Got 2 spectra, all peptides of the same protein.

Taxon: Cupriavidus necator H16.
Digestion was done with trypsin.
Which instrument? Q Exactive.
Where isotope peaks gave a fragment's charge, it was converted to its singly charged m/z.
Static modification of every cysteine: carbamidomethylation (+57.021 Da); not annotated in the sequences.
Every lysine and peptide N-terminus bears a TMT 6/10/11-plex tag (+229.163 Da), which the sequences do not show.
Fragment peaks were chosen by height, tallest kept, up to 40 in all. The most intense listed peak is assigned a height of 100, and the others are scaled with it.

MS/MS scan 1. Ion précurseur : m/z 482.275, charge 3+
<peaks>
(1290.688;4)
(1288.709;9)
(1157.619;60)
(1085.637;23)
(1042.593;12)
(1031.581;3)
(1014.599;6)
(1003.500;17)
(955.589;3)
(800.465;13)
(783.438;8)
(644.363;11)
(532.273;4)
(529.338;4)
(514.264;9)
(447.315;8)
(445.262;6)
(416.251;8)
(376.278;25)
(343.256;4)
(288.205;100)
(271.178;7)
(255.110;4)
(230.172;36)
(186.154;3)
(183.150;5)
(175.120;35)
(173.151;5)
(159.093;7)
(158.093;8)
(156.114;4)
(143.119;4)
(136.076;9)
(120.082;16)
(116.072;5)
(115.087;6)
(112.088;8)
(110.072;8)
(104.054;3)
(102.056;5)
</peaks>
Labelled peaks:
288.205,y2
1157.619,b7
230.172,whole tag
175.120,y1
800.465,b4
1042.593,b6
644.363,b3
514.264,y4-H2O
783.438,b4-NH3
416.251,b1
112.088,imm R-NH3
158.093,y1-NH3
159.093,imm W
271.178,y2-NH3
1014.599,a6
102.056,imm E
529.338,b2
532.273,y4
Suggested sequence: WLDRIEDIR
P(correct): 99%
Runners-up: none found

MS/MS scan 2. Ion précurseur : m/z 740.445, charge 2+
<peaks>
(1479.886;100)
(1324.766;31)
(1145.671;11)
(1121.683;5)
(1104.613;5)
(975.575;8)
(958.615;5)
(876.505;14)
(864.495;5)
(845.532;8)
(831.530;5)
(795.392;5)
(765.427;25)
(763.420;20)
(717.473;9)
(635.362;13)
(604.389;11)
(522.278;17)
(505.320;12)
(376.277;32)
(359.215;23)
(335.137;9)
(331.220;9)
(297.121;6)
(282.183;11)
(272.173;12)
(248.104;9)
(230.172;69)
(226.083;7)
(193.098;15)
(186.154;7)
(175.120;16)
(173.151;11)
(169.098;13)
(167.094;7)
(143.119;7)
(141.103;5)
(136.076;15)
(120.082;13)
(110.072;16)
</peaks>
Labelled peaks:
1479.886,p
230.172,whole tag
376.277,y1
359.215,b1
763.420,b4
522.278,b2
136.076,imm Y
876.505,b5
635.362,b3
505.320,y2
604.389,y3
717.473,y4
331.220,a1
845.532,y5
975.575,b6
1104.613,b7
958.615,y6
1121.683,y7
Suggested sequence: EYLQLVEK
P(correct): 99%
Runners-up: none found

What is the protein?
O-linked N-acetylglucosamine transferase OGT (H16_A0376, Q0KEP5).

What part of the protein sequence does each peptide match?
EYLQLVEK (373-380), WLDRIEDIR (409-417).

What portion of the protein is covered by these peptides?
17 of the 651 residues, or 3%.